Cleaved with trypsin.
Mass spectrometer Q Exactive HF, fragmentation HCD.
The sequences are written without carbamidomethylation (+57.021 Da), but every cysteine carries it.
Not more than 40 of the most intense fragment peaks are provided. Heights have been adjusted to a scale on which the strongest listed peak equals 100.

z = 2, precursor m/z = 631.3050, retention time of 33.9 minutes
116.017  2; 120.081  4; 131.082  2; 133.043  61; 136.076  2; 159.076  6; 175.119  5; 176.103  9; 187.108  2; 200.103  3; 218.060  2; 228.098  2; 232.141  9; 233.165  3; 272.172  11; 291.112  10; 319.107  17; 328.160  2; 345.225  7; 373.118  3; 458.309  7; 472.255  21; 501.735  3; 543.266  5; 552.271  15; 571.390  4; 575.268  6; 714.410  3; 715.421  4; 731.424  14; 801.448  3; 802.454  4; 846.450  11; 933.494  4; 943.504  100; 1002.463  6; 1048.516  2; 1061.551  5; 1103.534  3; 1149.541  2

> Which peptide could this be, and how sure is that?
* TGCPDCLLLGR (confidence 99%)

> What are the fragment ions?
175.119: y1 +R; 232.141: y2 +G; 345.225: y3 +L; 458.309: y4 +L; 571.390: y5 +L; 731.424: y6 +C; 846.450: y7 +D; 943.504: y8 +P; 472.255: y8++; 1103.534: y9 +C; 552.271: y9++; 159.076: b2 +TG; 319.107: b3 +C; 543.266: y9-H2O++; 131.082: a2; 291.112: a3; 218.060: int(GC); 373.118: int(CPD); 133.043: imm. C(cam)

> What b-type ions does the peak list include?
b2 and b3.

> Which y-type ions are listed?
y1, y2, y3, y4, y5, y6, y7, y8 and y9.